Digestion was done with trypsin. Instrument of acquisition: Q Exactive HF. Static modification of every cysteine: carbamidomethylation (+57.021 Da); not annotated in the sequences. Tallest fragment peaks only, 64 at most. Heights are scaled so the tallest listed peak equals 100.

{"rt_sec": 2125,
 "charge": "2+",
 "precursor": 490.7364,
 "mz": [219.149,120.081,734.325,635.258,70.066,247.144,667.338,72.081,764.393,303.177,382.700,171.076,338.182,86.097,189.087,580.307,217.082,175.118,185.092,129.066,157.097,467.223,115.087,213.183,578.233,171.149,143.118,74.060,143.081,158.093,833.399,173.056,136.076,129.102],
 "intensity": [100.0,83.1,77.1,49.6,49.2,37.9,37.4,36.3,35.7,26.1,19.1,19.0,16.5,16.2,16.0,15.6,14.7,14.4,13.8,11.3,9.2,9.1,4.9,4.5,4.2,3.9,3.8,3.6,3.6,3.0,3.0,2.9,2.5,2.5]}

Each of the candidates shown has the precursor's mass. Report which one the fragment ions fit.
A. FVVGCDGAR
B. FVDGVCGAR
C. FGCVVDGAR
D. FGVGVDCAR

It's A: FVVGCDGAR.

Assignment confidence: probable
Annotated peaks:
72.081: immonium V
120.081: immonium F
129.066: int GA
129.102: int VG-CO
157.097: int VG
158.093: y1-NH3
173.056: int DG
175.118: y1
219.149: a2
247.144: b2
303.177: y3
578.233: y5
635.258: y6
734.325: y7
833.399: y8
Likely also present: TDPSIEYR, 2+, precursor 490.74. Ions: b2 217.082, y2 338.182, y3 467.223, y4 580.307, y5 667.338, y6 764.393